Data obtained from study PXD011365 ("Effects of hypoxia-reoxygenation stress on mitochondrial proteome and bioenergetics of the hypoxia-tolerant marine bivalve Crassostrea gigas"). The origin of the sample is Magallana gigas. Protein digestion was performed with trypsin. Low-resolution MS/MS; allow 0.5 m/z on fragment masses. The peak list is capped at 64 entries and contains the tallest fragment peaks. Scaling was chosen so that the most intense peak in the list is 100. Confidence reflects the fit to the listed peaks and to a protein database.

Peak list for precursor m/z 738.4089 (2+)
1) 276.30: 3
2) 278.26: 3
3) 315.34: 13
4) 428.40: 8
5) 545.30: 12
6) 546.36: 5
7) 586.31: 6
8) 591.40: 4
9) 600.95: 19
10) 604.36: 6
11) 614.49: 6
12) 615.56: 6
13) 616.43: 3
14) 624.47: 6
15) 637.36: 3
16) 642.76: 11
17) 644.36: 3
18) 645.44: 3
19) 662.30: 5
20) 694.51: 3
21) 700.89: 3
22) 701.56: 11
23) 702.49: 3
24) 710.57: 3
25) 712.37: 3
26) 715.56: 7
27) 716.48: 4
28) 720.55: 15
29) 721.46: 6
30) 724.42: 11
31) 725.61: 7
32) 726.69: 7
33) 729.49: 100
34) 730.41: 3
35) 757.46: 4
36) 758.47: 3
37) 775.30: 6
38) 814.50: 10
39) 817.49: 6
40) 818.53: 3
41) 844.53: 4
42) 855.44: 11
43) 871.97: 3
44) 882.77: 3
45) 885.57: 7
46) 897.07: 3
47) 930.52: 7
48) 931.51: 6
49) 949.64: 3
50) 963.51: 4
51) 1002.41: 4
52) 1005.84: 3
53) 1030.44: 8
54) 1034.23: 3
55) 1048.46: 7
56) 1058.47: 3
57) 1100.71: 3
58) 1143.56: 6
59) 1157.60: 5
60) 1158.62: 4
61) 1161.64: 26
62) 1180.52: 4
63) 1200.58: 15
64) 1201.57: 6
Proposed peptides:
  DIFNTAISSVLPAK | very high, 99%
Chemical formula: C67H110N16O21
Theoretical neutral mass: 1474.8031 Da
Explained intensity: 47%
Cleavages seen: 8 of 13
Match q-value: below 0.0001
Precursor neutral mass: 1474.803 Da
Fragment assignments:
mz,ion
315.34,y3
428.40,y4
614.49,y6
701.56,y7
814.50,y8
885.57,y9
1100.71,y11
591.40,b5
662.30,b6
775.30,b7
949.64,b9
1048.46,b10
1161.64,b11
644.36,b6-H2O
757.46,b7-H2O
844.53,b8-H2O
1143.56,b11-H2O
729.49,precursor-H2O 2+
702.49,y7 isotope